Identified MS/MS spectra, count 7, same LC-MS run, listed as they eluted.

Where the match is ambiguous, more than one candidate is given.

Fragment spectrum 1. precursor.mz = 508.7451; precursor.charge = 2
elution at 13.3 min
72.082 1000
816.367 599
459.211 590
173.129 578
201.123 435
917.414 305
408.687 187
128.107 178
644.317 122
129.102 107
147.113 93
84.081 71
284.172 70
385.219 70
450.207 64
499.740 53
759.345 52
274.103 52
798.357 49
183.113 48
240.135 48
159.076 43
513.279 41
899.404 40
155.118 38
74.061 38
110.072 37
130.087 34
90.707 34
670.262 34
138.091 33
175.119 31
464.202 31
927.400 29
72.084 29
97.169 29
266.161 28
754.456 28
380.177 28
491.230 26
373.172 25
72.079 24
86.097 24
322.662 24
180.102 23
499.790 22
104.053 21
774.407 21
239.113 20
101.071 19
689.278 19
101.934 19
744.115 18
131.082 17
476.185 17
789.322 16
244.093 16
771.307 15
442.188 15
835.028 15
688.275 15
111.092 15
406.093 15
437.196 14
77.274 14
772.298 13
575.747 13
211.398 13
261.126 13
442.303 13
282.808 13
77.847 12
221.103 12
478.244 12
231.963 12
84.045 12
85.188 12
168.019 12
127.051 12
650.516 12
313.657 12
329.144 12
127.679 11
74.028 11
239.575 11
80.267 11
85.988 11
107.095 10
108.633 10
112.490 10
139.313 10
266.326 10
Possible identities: {"VTGDMQTHK": "99%"}
Elemental formula: C41H69N13O15S
Theoretical neutral mass: 1015.4757 Da
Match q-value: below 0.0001
Taxon: Drosophila melanogaster
Peak assignments: 147.11 [y1]; 284.17 [y2]; 385.22 [y3]; 513.28 [y4]; 644.32 [y5]; 322.66 [y5++]; 759.35 [y6]; 380.18 [y6++]; 816.37 [y7]; 408.69 [y7++]; 917.41 [y8]; 459.21 [y8++]; 201.12 [b2]; 373.17 [b4]; 129.10 [y1-H2O]; 130.09 [y1-NH3]; 266.16 [y2-H2O]; 313.66 [y5-H2O++]; 798.36 [y7-H2O]; 899.40 [y8-H2O]; 450.21 [y8-H2O++]; 183.11 [b2-H2O]; 240.14 [b3-H2O]; 173.13 [a2]; 499.74 [precursor-H2O++]; 131.08 [TG-CO internal]; 159.08 [TG internal]; 221.10 [TH-H2O internal]; 239.11 [TH internal]; 274.10 [TGD internal]; 72.08 [imm(V)]; 74.06 [imm(T)]; 84.05 [imm(Q-NH3)]; 84.08 [imm(K-NH3)]; 101.07 [imm(Q)]; 104.05 [imm(M)]; 110.07 [imm(H)]

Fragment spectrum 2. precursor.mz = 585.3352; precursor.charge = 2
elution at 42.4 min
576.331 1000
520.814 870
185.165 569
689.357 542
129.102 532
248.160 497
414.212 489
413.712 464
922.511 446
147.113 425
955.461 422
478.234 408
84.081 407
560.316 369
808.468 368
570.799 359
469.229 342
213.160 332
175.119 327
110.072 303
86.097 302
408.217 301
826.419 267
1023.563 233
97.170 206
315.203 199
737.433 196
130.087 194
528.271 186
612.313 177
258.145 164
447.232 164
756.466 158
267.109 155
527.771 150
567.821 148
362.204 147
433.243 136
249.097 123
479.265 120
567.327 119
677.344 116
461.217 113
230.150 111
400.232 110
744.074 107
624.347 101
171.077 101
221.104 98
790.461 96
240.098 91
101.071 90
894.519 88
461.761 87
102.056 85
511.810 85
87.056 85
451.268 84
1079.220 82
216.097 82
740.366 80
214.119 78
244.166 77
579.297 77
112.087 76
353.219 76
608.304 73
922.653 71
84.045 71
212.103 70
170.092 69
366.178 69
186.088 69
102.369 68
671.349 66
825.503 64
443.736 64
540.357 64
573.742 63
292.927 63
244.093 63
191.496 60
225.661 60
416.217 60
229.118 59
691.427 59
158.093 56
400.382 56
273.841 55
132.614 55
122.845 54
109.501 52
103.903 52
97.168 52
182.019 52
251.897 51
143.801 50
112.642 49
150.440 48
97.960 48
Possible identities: {"EQRPLLANTK": "99%"}
Elemental formula: C50H88N16O16
Theoretical neutral mass: 1168.6564 Da
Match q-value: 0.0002
Taxon: Drosophila melanogaster
Peak assignments: 147.11 [y1]; 248.16 [y2]; 362.20 [y3]; 433.24 [y4]; 756.47 [y7]; 520.81 [y9++]; 414.21 [b3]; 624.35 [b5]; 737.43 [b6]; 808.47 [b7]; 922.51 [b8]; 461.76 [b8++]; 1023.56 [b9]; 129.10 [y1-H2O]; 130.09 [y1-NH3]; 230.15 [y2-H2O]; 416.22 [y4-NH3]; 511.81 [y9-H2O++]; 240.10 [b2-H2O]; 790.46 [b7-H2O]; 102.06 [a1]; 894.52 [a8]; 576.33 [precursor-H2O++]; 84.05 [imm(E-H2O)]; 84.08 [imm(K-NH3)]; 86.10 [imm(L/I)]; 87.06 [imm(N)]; 101.07 [imm(Q)]; 112.09 [imm(R-NH3)]
Looks chimeric with: LVEHELSNAR [z=2] - 175.12 [y1]; 213.16 [b2]; 447.23 [y4]; 479.27 [b4]; 560.32 [y5]; 608.30 [b5]; 689.36 [y6]; 826.42 [y7]; 955.46 [y8]

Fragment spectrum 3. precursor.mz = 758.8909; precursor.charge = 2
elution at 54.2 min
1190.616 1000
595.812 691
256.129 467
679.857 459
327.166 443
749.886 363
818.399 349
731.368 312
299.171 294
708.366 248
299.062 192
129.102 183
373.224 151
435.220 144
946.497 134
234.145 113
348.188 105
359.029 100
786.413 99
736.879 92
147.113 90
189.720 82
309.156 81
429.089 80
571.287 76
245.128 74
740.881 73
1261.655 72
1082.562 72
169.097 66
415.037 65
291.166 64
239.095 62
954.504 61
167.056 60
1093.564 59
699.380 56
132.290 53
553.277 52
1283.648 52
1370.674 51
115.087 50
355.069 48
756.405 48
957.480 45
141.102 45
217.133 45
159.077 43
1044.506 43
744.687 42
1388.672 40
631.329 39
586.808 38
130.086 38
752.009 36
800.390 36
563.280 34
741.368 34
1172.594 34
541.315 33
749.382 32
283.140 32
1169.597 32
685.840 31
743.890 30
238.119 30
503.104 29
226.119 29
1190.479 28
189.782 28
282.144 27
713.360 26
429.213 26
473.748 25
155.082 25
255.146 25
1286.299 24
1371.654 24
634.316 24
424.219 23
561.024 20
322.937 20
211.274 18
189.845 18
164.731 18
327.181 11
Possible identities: {"TGPAPFKSPAQSGGSK": "99%"}
Elemental formula: C66H105N19O22
Theoretical neutral mass: 1515.7682 Da
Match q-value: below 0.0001
Taxon: Drosophila melanogaster
Peak assignments: 147.11 [y1]; 234.15 [y2]; 291.17 [y3]; 348.19 [y4]; 435.22 [y5]; 563.28 [y6]; 634.32 [y7]; 731.37 [y8]; 818.40 [y9]; 946.50 [y10]; 473.75 [y10++]; 1093.56 [y11]; 1190.62 [y12]; 595.81 [y12++]; 1261.66 [y13]; 631.33 [y13++]; 679.86 [y14++]; 708.37 [y15++]; 159.08 [b2]; 256.13 [b3]; 327.17 [b4]; 424.22 [b5]; 571.29 [b6]; 699.38 [b7]; 786.41 [b8]; 954.50 [b10]; 1082.56 [b11]; 1169.60 [b12]; 1283.65 [b14]; 1370.67 [b15]; 685.84 [b15++]; 129.10 [y1-H2O]; 130.09 [y1-NH3]; 713.36 [y8-H2O]; 800.39 [y9-H2O]; 586.81 [y12-H2O++]; 238.12 [b3-H2O]; 309.16 [b4-H2O]; 553.28 [b6-H2O]; 299.17 [a4]; 749.89 [precursor-H2O++]; 141.10 [PA-CO internal]; 155.08 [GP internal]; 169.10 [PA internal]; 217.13 [PF-CO internal]; 226.12 [GPA internal]; 245.13 [PF internal]; 373.22 [PFK internal]; 541.32 [PAPFK internal]

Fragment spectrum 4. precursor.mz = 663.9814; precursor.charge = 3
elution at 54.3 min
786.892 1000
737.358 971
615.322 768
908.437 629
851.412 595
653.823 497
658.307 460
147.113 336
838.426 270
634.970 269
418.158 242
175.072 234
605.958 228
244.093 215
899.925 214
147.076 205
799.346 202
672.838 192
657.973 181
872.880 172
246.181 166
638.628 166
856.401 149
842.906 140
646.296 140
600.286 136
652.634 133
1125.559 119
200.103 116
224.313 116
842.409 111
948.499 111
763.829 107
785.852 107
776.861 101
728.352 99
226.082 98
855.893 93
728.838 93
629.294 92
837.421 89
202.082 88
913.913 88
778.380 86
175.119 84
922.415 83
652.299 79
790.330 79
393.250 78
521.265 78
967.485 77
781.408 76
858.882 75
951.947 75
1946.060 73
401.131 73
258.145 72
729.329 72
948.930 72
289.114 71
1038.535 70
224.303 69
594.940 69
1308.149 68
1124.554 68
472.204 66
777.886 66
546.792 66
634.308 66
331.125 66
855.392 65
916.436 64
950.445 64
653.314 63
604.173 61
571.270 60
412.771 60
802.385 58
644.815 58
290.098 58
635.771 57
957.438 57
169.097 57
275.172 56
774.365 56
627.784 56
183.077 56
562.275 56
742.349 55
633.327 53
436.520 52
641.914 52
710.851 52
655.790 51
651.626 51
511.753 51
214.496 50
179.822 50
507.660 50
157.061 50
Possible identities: {"SSNEVEDHRSEQQAFVK": "99%"}
Elemental formula: C82H128N26O32
Theoretical neutral mass: 1988.9188 Da
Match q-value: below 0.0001
Taxon: Drosophila melanogaster
Peak assignments: 147.11 [y1]; 246.18 [y2]; 393.25 [y3]; 546.79 [y9++]; 615.32 [y10++]; 672.84 [y11++]; 737.36 [y12++]; 786.89 [y13++]; 851.41 [y14++]; 908.44 [y15++]; 605.96 [y15+++]; 951.95 [y16++]; 634.97 [y16+++]; 175.07 [b2]; 289.11 [b3]; 418.16 [b4]; 635.77 [b11++]; 763.83 [b13++]; 799.35 [b14++]; 872.88 [b15++]; 922.42 [b16++]; 728.35 [y12-H2O++]; 728.84 [y12-NH3++]; 777.89 [y13-H2O++]; 778.38 [y13-NH3++]; 842.41 [y14-H2O++]; 842.91 [y14-NH3++]; 899.93 [y15-NH3++]; 157.06 [b2-H2O]; 401.13 [b4-NH3]; 147.08 [a2]; 657.97 [precursor-H2O+++]; 658.31 [precursor-NH3+++]; 200.10 [QA internal]; 202.08 [SN internal]; 226.08 [NE-H2O internal]; 244.09 [NE internal]; 331.13 [SNE internal]; 472.20 [NEVE internal]

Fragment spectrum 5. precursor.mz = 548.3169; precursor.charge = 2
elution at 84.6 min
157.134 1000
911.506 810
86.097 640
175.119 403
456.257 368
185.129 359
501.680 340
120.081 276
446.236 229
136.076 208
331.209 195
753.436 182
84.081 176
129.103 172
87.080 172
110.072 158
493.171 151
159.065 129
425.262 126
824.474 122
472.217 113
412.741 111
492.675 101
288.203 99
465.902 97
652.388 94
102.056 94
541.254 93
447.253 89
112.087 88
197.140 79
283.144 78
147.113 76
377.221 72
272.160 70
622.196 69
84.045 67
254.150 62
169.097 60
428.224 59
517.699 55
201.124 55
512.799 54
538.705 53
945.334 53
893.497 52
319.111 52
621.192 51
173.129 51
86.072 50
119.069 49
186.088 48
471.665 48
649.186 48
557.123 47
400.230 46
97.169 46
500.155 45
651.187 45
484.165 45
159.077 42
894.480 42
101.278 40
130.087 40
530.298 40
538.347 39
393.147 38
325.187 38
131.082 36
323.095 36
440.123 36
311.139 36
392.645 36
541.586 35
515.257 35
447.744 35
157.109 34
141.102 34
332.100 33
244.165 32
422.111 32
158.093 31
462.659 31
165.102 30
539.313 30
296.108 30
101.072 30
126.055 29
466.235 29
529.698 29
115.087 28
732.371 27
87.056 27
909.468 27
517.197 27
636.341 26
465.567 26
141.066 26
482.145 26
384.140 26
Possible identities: {"AISATNLHLR": "99%"}
Elemental formula: C47H82N16O14
Theoretical neutral mass: 1094.6196 Da
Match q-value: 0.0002
Taxon: Drosophila melanogaster
Peak assignments: 175.12 [y1]; 288.20 [y2]; 425.26 [y3]; 538.35 [y4]; 652.39 [y5]; 753.44 [y6]; 377.22 [y6++]; 824.47 [y7]; 412.74 [y7++]; 911.51 [y8]; 456.26 [y8++]; 512.80 [y9++]; 185.13 [b2]; 272.16 [b3]; 157.11 [y1-H2O]; 158.09 [y1-NH3]; 893.50 [y8-H2O]; 894.48 [y8-NH3]; 447.25 [y8-H2O++]; 447.74 [y8-NH3++]; 254.15 [b3-H2O]; 325.19 [b4-H2O]; 157.13 [a2]; 244.17 [a3]; 539.31 [precursor-H2O++]; 131.08 [SA-CO internal]; 141.07 [SA-H2O internal]; 159.08 [SA internal]; 173.13 [IS-CO internal]; 201.12 [IS internal]; 86.10 [imm(L/I)]; 87.06 [imm(N)]; 110.07 [imm(H)]; 112.09 [imm(R-NH3)]

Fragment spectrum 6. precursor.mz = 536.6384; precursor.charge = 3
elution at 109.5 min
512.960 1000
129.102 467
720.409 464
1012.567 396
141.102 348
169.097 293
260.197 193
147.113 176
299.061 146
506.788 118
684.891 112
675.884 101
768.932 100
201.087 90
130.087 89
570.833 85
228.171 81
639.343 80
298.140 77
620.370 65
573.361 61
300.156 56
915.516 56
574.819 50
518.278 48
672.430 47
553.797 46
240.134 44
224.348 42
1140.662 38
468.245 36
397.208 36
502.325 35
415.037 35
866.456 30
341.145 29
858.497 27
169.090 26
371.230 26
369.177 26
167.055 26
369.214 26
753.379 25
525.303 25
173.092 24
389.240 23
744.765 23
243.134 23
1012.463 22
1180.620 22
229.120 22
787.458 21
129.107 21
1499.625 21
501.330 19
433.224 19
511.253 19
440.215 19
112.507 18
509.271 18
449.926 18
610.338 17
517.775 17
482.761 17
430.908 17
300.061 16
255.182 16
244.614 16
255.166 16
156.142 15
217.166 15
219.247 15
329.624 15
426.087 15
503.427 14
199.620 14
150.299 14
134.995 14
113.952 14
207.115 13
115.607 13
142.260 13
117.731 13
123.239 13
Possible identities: {"APAEVKPGADVALEIK": "99%"}
Elemental formula: C72H122N18O23
Theoretical neutral mass: 1606.8930 Da
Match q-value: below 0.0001
Peak assignments: 147.11 [y1]; 260.20 [y2]; 389.24 [y3]; 502.33 [y4]; 573.36 [y5]; 672.43 [y6]; 787.46 [y7]; 858.50 [y8]; 915.52 [y9]; 1012.57 [y10]; 506.79 [y10++]; 1140.66 [y11]; 570.83 [y11++]; 620.37 [y12++]; 684.89 [y13++]; 720.41 [y14++]; 768.93 [y15++]; 512.96 [y15+++]; 169.10 [b2]; 240.13 [b3]; 369.18 [b4]; 468.25 [b5]; 518.28 [b11++]; 553.80 [b12++]; 610.34 [b13++]; 129.10 [y1-H2O]; 130.09 [y1-NH3]; 371.23 [y3-H2O]; 675.88 [y13-H2O++]; 509.27 [b11-H2O++]; 141.10 [a2]; 173.09 [AE-CO internal]; 201.09 [AE internal]; 228.17 [VK internal]; 229.12 [EV internal]; 243.13 [LE internal]; 298.14 [PAE internal]; 300.16 [AEV internal]; 341.15 [PGAD internal]; 397.21 [PAEV internal]; 440.22 [PGADV internal]; 511.25 [PGADVA internal]; 525.30 [PAEVK internal]

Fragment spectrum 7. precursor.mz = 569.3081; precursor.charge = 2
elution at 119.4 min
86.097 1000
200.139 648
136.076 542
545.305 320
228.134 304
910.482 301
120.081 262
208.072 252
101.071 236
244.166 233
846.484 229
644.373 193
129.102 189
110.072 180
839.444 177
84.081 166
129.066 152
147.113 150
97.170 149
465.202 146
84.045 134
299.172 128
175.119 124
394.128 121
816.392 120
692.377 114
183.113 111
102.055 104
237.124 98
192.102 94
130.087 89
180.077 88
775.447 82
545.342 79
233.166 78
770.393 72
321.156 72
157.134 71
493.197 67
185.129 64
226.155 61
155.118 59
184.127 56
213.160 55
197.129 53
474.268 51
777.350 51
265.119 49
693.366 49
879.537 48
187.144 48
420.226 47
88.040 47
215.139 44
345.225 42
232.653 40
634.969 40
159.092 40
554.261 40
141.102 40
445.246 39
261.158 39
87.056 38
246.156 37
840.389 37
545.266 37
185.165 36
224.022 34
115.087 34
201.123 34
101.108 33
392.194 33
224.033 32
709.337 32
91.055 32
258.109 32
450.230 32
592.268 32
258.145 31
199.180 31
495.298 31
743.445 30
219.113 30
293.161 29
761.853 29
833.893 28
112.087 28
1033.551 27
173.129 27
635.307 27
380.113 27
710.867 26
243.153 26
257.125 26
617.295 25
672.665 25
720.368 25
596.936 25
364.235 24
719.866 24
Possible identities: {"NIAFM[+15.9949]GTLVR": "98%"}
Elemental formula: C50H84N14O14S
Theoretical neutral mass: 1136.6012 Da
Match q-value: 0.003
Peak assignments: 175.12 [y1]; 545.34 [y5]; 692.38 [y6]; 839.44 [y7]; 420.23 [y7++]; 910.48 [y8]; 228.13 [b2]; 299.17 [b3]; 775.45 [y7-CH4SO]; 846.48 [y8-CH4SO]; 87.06 [a1]; 200.14 [a2]; 86.10 [imm(L/I)]; 112.09 [imm(R-NH3)]; 120.08 [imm(F)]

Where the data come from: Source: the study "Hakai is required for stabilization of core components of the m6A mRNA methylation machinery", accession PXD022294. The specimen is from Drosophila melanogaster. The sample: strain: S2R+; material: cells; genotype: control knockdown (lacZ dsRNA). Enzymatic digestion was performed using trypsin. Fragmentation was carried out by HCD, with Q Exactive Plus as the instrument.